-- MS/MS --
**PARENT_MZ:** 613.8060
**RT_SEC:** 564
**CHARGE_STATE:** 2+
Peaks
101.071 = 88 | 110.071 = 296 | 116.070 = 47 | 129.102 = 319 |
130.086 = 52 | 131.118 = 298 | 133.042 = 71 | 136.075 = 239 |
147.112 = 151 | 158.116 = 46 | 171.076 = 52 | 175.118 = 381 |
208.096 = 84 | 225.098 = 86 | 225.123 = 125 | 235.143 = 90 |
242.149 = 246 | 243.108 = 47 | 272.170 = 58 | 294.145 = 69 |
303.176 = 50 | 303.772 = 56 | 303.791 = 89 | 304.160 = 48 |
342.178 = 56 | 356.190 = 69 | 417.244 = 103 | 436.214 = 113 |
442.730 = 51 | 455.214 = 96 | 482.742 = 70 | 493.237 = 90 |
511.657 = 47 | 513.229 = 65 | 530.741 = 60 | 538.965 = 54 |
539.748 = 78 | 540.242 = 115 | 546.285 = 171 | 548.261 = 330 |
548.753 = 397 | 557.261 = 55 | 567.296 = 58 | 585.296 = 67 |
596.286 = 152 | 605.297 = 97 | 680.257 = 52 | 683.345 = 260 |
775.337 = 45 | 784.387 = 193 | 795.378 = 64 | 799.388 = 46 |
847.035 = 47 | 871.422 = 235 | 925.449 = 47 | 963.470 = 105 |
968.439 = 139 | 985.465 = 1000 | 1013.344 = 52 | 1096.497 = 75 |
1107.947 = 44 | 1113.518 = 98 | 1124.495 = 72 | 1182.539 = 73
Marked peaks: {"y_1": 175.118, "y_2": 304.160, "y_3": 417.244, "y_4": 546.285, "y_5": 683.345, "y_5(2+)": 342.178, "y_6": 784.387, "y_7": 871.422, "y_7(2+)": 436.214, "y_8": 985.465, "y_8(2+)": 493.237, "y_9": 1113.518, "y_9(2+)": 557.261, "b_2": 242.149, "b_3": 356.190, "y_8-NH3": 968.439, "y_9-NH3": 1096.497, "y_9-H2O(2+)": 548.261, "y_9-NH3(2+)": 548.753, "b_2-NH3": 225.123, "p-NH3(2+)": 605.297, "internal QN": 243.108, "immonium Q": 101.071, "immonium H": 110.071}
Candidates:
* IQNSTHELER (confidence 0.99)
Molecular formula: C50H83N17O19; Calculated monoisotopic mass: 1225.6051 Da; Matched intensity: 58%; Protein match: Protein transport protein Sec31A (LOC116289901, A0A6P8HC51); Position in protein: 453-462; Precursor neutral mass: 1225.597 Da; Stretches of unproven order: none

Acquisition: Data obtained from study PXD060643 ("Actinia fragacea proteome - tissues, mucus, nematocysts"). The sample originates from Actinia fragacea. Sample details: extract: SDT buffer protein extract, trypsin digest. Proteolysis: trypsin. Fragment spectra were generated by HCD and measured on Q Exactive HF.